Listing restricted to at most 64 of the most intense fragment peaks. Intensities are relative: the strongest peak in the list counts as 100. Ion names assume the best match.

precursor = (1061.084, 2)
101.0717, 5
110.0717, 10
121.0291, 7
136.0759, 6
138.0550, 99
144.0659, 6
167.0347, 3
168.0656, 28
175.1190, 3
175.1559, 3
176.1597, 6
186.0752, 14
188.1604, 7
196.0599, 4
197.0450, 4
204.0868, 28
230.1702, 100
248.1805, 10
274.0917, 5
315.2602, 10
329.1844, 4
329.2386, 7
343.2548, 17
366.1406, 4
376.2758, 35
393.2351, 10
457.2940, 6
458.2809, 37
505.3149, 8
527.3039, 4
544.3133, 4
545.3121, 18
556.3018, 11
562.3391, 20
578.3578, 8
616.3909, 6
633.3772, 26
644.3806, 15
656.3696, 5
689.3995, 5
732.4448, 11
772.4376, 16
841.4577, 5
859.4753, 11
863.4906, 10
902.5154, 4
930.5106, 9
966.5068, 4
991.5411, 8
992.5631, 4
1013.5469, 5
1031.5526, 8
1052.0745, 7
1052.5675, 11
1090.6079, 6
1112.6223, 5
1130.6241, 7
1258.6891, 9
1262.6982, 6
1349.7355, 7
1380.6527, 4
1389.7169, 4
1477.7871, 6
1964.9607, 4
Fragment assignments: 376.2758 y1 +K[TMT6plex], 505.3149 y2 +E, 562.3391 y3 +G, 633.3772 y4 +A, 732.4448 y5 +V, 863.4906 y6 +M, 991.5411 y7 +Q, 1090.6079 y8 +V, 1262.6982 y10 +AT, 1349.7355 y11 +S, 1477.7871 y12 +Q, 343.2548 b1 +[TMT6plex]-I, 458.2809 b2 +D, 545.3121 b3 +S, 644.3806 b4 +V, 772.4376 b5 +Q, 859.4753 b6 +S, 930.5106 b7 +A, 1031.5526 b8 +T, 1130.6241 b9 +V, 1258.6891 b10 +Q, 1389.7169 b11 +M, 527.3039 b3-H2O, 841.4577 b6-H2O, 1013.5469 b8-H2O, 1112.6223 b9-H2O, 315.2602 a1, 616.3909 a4, 902.5154 a7, 1052.0745 prec-H2O++, 1052.5675 prec-NH3++, 329.1844 internal TVQ, 101.0717 immonium Q, 230.1702 cleaved tag
Potential peptides:
* [TMT6plex]-IDSVQSATVQMVAGEK[TMT6plex] (very strong, 99%)
Mods: a TMT 6/10/11-plex tag on the N-terminus and a TMT 6/10/11-plex tag on K16
Formula: C85[13C]8H159N21[15N]2O30S
Calculated monoisotopic mass: 2120.1553 Da
Backbone bonds with an ion: 15 of 15
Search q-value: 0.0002
Observed mass: 2120.153 Da
Order not fixed by the main ion series: none

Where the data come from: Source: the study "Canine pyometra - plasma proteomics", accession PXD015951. The biological source of the sample is Canis lupus familiaris. Recorded for this sample: material: blood plasma. The digest was prepared with trypsin. Mass spectrometer: Q Exactive Plus.